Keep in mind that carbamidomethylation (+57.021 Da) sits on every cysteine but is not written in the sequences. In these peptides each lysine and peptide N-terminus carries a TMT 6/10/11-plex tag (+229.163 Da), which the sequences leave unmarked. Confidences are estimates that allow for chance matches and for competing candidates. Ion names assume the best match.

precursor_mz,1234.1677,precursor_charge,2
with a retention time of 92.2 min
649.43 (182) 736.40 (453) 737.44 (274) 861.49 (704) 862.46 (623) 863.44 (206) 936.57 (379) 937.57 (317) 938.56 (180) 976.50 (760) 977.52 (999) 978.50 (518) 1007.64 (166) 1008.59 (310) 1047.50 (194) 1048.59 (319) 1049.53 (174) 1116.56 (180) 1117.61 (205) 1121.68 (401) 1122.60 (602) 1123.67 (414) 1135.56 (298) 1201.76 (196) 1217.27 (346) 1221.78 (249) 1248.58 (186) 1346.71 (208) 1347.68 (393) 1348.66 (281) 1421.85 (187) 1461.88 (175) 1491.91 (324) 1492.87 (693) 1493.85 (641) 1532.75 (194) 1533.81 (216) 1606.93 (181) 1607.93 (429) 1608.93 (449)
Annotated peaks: y4 (649.43), y5 (736.40), y5 iso1 (737.44), b7 (861.49), y7 (936.57), b8 (976.50), y8 (1007.64), b9 (1047.50), b10-H2O (1116.56), y9 (1121.68), b12 (1346.71), y13 (1491.91), y14 (1606.93)
Peptide: ALSSSADDASLVNASISSSVK
Probability correct: 90%
Mods: only the fixed ones
Molecular formula: C98[13C]8H181N25[15N]2O39
Precursor mass error: -0.4 ppm
Intensity explained: 31%
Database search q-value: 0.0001
Source protein: Anillin (ANLN, Q9NQW6)
Precursor neutral mass: 2466.321 Da
Order not fixed by the main ion series: A1-D7, S10-V12, S15-I16, S18-K21

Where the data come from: The analysed material came from Homo sapiens. The sample: fraction: 5. Digest: trypsin. Instrument and fragmentation method: Orbitrap Fusion Lumos, CID. Expect fragment mass errors of up to 0.5 m/z.